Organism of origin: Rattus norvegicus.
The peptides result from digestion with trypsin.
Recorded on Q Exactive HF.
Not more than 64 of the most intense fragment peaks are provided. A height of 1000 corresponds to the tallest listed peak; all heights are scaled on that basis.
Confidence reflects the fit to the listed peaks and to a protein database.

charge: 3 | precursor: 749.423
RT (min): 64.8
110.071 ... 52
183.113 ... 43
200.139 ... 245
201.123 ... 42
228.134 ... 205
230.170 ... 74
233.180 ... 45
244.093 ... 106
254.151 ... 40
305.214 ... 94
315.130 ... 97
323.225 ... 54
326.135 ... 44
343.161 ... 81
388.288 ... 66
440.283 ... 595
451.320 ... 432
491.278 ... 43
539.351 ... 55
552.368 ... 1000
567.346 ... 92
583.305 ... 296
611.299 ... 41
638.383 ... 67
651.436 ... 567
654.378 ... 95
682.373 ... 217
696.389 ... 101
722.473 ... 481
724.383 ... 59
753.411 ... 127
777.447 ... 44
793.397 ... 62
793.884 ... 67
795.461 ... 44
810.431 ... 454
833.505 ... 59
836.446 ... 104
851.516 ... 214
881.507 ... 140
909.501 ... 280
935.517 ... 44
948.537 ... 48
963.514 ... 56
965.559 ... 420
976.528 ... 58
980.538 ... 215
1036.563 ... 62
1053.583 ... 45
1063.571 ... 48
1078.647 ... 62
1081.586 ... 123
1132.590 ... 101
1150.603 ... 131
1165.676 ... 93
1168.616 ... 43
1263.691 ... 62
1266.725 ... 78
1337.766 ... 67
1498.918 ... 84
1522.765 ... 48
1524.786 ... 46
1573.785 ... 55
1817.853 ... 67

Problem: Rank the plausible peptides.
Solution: [TMTpro]-NLDYVATSINEAVTK[TMTpro], 0.99

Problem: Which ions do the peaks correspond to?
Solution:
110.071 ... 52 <unassigned>
183.113 ... 43 <internal SI-H2O>
200.139 ... 245 <internal IN-CO>
201.123 ... 42 <internal SI>
228.134 ... 205 <internal IN>
230.170 ... 74 <unassigned>
233.180 ... 45 <unassigned>
244.093 ... 106 <internal NE>
254.151 ... 40 <unassigned>
305.214 ... 94 <intact tag>
315.130 ... 97 <internal NEA>
323.225 ... 54 <unassigned>
326.135 ... 44 <unassigned>
343.161 ... 81 <unassigned>
388.288 ... 66 <unassigned>
440.283 ... 595 <unassigned>
451.320 ... 432 <y1+>
491.278 ... 43 <unassigned>
539.351 ... 55 <unassigned>
552.368 ... 1000 <y2+>
567.346 ... 92 <unassigned>
583.305 ... 296 <unassigned>
611.299 ... 41 <unassigned>
638.383 ... 67 <unassigned>
651.436 ... 567 <y3+>
654.378 ... 95 <unassigned>
682.373 ... 217 <unassigned>
696.389 ... 101 <unassigned>
722.473 ... 481 <y4+>
724.383 ... 59 <unassigned>
753.411 ... 127 <unassigned>
777.447 ... 44 <unassigned>
793.397 ... 62 <unassigned>
793.884 ... 67 <unassigned>
795.461 ... 44 <unassigned>
810.431 ... 454 <b4+>
833.505 ... 59 <y5-H2O+>
836.446 ... 104 <unassigned>
851.516 ... 214 <y5+>
881.507 ... 140 <a5+>
909.501 ... 280 <b5+>
935.517 ... 44 <unassigned>
948.537 ... 48 <y6-NH3+>
963.514 ... 56 <b6-NH3+>
965.559 ... 420 <y6+>
976.528 ... 58 <unassigned>
980.538 ... 215 <b6+>
1036.563 ... 62 <unassigned>
1053.583 ... 45 <a7+>
1063.571 ... 48 <b7-H2O+>
1078.647 ... 62 <y7+>
1081.586 ... 123 <b7+>
1132.590 ... 101 <unassigned>
1150.603 ... 131 <b8-H2O+>
1165.676 ... 93 <y8+>
1168.616 ... 43 <b8+>
1263.691 ... 62 <b9-H2O+>
1266.725 ... 78 <y9+>
1337.766 ... 67 <y10+>
1498.918 ... 84 <unassigned>
1522.765 ... 48 <unassigned>
1524.786 ... 46 <b11+>
1573.785 ... 55 <unassigned>
1817.853 ... 67 <unassigned>